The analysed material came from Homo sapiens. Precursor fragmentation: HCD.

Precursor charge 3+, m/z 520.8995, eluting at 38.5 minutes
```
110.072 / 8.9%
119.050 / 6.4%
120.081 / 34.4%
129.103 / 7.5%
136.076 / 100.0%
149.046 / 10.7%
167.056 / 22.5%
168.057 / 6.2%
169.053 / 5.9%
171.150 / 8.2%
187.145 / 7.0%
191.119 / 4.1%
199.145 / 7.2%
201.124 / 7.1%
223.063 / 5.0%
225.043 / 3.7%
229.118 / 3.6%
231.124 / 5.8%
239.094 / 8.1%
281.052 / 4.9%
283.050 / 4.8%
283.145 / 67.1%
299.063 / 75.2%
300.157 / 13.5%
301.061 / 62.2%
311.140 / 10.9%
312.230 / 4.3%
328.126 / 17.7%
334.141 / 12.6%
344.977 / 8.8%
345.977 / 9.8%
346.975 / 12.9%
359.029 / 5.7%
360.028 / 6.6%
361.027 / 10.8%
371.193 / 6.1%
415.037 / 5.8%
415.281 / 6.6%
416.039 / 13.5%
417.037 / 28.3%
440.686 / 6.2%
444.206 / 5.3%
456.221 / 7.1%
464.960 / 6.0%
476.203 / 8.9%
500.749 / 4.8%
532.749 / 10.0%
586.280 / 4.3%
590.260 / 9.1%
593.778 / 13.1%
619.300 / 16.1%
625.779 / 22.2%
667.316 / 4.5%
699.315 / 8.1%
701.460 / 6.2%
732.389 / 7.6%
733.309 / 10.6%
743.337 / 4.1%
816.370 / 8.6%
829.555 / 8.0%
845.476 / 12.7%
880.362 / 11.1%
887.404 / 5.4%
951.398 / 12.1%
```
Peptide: YFADLAM(ox)NYKHGD
P(correct): 0.99
Mods: oxidation on M7
Elemental formula: C70H97N17O22S
Bonds covered: 8 of 12
From protein: Tryptophan 5-hydroxylase 1 (TPH1, P17752)
Residues: 147-159
Protein's organism: Homo sapiens
Neutral mass: 1559.677 Da
Annotated peaks: 328.126 -> y3, 456.221 -> y4, 880.362 -> y7, 440.686 -> y7^2+, 951.398 -> y8, 476.203 -> y8^2+, 532.749 -> y9^2+, 590.260 -> y10^2+, 625.779 -> y11^2+, 699.315 -> y12^2+, 311.140 -> b2, 816.370 -> y7-64, 887.404 -> y8-64, 444.206 -> y8-64^2+, 500.749 -> y9-64^2+, 593.778 -> y11-64^2+, 667.316 -> y12-64^2+, 283.145 -> a2, 300.157 -> int(ADL), 334.141 -> int(FAD), 371.193 -> int(ADLA), 110.072 -> immonium H, 120.081 -> immonium F, 136.076 -> immonium Y